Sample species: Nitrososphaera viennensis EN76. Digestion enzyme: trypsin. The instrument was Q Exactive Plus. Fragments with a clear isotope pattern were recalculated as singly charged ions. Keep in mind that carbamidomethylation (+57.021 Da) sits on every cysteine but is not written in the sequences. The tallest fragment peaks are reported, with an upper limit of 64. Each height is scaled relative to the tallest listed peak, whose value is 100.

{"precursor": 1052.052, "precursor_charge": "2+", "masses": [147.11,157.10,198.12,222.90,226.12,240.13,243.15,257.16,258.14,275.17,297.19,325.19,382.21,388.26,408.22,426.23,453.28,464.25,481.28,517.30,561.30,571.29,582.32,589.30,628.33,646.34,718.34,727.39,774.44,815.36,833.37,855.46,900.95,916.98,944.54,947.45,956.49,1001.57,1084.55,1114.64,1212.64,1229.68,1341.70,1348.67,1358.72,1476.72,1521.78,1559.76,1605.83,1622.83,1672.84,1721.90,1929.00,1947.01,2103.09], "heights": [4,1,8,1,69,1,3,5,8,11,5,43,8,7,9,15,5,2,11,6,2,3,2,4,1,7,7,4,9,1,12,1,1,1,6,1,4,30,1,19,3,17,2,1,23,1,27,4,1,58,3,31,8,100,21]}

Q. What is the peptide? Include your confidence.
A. {"GVPQVTYEDIGGLKEEIQK": "high, 99%"}

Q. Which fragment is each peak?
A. y1 (147.11), b2 (157.10), int(PQ-28) (198.12), int(PQ) (226.12), y2-18 (257.16), y2-17 (258.14), y2 (275.17), int(VPQ) (325.19), b4 (382.21), y3 (388.26), int(PQVT) (426.23), a5 (453.28), b5-17 (464.25), b5 (481.28), y4 (517.30), b6 (582.32), int(PQVTY) (589.30), y5-18 (628.33), y5 (646.34), int(PQVTYE) (718.34), y6 (774.44), y8 (944.54), y9 (1001.57), y10 (1114.64), y11-17 (1212.64), y11 (1229.68), y12 (1358.72), y13 (1521.78), y14 (1622.83), y15 (1721.90), y17-18 (1929.00), y17 (1947.01), parent (2103.09)

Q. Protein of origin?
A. AAA family ATPase, CDC48 subfamily protein (cdc48-6, A0A060HU21), residues 170 to 188.